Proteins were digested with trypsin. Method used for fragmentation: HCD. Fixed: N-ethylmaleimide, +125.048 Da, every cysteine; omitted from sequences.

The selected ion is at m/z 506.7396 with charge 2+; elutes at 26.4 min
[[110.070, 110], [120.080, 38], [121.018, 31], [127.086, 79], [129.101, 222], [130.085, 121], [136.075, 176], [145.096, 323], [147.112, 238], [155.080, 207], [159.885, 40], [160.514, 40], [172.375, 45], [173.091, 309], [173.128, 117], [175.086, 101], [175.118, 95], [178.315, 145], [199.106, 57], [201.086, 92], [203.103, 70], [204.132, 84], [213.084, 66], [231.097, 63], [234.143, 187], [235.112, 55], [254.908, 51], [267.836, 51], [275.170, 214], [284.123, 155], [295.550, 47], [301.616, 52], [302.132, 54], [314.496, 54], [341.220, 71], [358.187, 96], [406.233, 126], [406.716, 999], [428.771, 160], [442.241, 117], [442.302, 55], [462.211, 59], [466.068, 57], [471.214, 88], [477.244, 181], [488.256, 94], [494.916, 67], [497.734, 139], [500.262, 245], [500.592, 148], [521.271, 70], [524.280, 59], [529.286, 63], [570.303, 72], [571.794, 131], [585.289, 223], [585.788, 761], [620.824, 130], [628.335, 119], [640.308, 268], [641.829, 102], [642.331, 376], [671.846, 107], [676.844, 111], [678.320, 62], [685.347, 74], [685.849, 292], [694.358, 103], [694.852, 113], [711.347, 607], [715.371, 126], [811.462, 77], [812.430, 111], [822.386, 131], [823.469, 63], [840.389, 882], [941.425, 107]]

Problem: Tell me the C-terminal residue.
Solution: The residue is lysine (K).

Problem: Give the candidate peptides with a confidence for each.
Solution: ATEAYW[+15.9949]AGK
Reliability: 0.90
Other contenders: -

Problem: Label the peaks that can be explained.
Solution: y1 147.112 | y2 204.132 | y3 275.170 | y4 477.244 | y5 640.308 | y6 711.347 | y7 840.389 | y8 941.425 | y8++ 471.214 | b2 173.091 | b3 302.132 | y1-H2O 129.101 | y1-NH3 130.085 | y7-H2O 822.386 | y8-H2O++ 462.211 | b2-H2O 155.080 | b3-H2O 284.123 | a2 145.096 | precursor-H2O++ 497.734 | immonium Y 136.075

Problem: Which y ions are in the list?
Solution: y1, y2, y3, y4, y5, y6, y7 and y8.

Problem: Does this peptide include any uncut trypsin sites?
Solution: The peptide contains none.

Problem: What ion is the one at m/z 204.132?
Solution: The annotation at m/z 204.132 is y2, which stands for the last 2 residues (GK), charge 1+.